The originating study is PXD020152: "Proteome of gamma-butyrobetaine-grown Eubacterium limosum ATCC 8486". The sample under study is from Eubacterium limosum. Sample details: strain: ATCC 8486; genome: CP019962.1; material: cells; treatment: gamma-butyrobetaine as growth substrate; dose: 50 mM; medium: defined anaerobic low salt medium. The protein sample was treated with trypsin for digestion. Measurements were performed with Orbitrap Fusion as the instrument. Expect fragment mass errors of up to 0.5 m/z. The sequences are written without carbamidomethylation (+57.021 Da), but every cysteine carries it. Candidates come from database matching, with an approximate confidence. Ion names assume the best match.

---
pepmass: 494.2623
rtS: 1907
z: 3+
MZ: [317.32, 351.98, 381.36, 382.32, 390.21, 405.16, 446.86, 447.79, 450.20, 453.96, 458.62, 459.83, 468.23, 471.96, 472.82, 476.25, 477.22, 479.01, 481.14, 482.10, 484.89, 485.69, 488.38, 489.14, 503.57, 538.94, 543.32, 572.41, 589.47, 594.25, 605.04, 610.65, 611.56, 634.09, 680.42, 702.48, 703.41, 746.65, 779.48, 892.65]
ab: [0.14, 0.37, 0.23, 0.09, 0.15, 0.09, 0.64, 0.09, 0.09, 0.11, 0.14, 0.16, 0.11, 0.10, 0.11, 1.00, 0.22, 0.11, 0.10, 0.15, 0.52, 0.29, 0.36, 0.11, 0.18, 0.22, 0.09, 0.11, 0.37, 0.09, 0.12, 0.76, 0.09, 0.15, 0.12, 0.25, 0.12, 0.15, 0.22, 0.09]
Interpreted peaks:
405.16 → y3+ +EEK
476.25 → y4+ +A
589.47 → y5+ +L
702.48 → y6+ +L
351.98 → y6++
680.42 → b6+
779.48 → b7+ +V
390.21 → b7++
892.65 → b8+ +L
446.86 → b8++
503.57 → b9++ +L
538.94 → b10++ +A
572.41 → y5-NH3+
381.36 → b7-H2O++
317.32 → a3+
488.38 → parent-H2O+++
477.22 → y4+ isotope
703.41 → y6+ isotope
Possible peptides:
1. LCAAYTVLLAEEK | 90%
PTMs: only the fixed ones
Elemental formula: C66H109N15O21S
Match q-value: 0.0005
Taxon: Eubacterium limosum